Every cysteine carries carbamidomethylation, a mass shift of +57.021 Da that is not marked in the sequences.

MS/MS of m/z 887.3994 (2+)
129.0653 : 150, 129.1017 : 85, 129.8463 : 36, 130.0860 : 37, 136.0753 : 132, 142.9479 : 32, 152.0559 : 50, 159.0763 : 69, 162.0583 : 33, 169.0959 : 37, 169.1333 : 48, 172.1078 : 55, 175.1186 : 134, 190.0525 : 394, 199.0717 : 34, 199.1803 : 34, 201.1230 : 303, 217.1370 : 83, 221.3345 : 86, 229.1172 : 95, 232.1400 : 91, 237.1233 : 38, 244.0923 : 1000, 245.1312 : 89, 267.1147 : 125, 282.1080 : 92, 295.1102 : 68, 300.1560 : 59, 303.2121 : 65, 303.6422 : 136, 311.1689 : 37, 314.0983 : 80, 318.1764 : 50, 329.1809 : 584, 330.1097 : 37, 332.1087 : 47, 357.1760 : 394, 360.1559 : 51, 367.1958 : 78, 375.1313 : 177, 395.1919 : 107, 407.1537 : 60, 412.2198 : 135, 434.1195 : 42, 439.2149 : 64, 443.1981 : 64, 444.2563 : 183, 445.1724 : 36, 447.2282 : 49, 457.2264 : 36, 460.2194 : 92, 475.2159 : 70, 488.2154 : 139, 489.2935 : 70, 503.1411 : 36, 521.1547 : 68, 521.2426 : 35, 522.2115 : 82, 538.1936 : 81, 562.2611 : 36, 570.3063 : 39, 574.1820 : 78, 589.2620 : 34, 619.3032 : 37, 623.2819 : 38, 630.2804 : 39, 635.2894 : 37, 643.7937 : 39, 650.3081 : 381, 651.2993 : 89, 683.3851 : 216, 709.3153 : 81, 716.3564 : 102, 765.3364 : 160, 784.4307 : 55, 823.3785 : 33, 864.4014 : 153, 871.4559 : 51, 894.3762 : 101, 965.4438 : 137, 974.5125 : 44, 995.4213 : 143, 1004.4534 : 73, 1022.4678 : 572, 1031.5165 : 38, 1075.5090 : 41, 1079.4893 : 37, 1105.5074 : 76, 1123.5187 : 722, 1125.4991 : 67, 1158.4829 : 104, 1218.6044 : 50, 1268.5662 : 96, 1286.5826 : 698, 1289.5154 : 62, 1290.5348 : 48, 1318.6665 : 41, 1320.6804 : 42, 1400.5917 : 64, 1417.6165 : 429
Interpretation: none found
Neutral mass: 1772.784 Da

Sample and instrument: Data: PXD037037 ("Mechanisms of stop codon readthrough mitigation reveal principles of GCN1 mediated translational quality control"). Organisms in this study: Caenorhabditis elegans and Homo sapiens. Digested with trypsin. Fragmentation by HCD; spectra measured on Q Exactive HF.